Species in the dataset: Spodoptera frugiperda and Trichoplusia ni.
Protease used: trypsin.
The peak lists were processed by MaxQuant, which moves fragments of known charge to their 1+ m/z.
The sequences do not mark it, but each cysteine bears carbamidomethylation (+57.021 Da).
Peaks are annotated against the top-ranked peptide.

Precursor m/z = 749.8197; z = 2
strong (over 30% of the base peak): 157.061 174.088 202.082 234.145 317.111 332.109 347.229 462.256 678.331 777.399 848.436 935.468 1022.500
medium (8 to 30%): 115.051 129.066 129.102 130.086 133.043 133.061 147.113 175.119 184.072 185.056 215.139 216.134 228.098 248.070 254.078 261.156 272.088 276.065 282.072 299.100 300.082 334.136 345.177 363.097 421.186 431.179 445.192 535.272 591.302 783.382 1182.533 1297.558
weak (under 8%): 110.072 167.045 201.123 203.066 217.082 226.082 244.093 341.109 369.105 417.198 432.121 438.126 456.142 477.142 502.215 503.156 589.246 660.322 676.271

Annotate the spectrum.
129.102 y(1)-H2O
130.086 y(1)-NH3
133.043 C(cam) immonium
147.113 y(1)
174.088 a(2)
184.072 b(2)-H2O
185.056 b(2)-NH3
201.123 int. IS
202.082 b(2)
203.066 int. SD
216.134 y(2)-H2O
217.082 int. SE
234.145 y(2)
248.070 int. CS
276.065 int. DC
299.100 b(3)-H2O
300.082 b(3)-NH3
317.111 b(3)
332.109 int. SED
345.177 int. SSAV
347.229 y(3)
363.097 int. SDC
431.179 int. VSED
445.192 int. SEDI
462.256 y(4)
477.142 b(4)
591.302 y(5)
660.322 y(6)-H2O
678.331 y(6)
777.399 y(7)
848.436 y(8)
935.468 y(9)
1022.500 y(10)
1182.533 y(11)
1297.558 y(12)

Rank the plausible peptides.
NSDCSSAVSEDISK (confident)